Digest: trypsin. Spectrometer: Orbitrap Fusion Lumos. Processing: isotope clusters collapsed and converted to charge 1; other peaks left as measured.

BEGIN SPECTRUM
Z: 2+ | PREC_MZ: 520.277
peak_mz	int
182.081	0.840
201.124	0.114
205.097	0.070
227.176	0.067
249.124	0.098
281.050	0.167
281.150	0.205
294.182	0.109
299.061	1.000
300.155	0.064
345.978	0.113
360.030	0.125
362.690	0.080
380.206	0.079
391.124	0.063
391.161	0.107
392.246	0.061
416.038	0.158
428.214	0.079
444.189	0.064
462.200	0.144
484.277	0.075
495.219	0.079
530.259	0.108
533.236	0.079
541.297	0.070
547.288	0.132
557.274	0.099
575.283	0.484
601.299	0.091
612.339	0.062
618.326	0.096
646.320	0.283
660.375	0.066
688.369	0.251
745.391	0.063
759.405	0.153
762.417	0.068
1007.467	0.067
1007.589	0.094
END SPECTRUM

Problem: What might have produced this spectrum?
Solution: FGADAIIAVY
Reliability: 0.99

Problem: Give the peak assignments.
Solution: y1 (182.081), b2 (205.097), y2 (281.150), internal DAI (300.155), b4 (391.161), b5-H2O (444.189), b5 (462.200), a6 (547.288), b6-H2O (557.274), b6 (575.283), a7 (660.375), b7 (688.369), b8 (759.405)

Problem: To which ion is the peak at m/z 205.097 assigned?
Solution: m/z 205.097 is assigned as b2, that is, the first 2 residues (FG), charge 1+.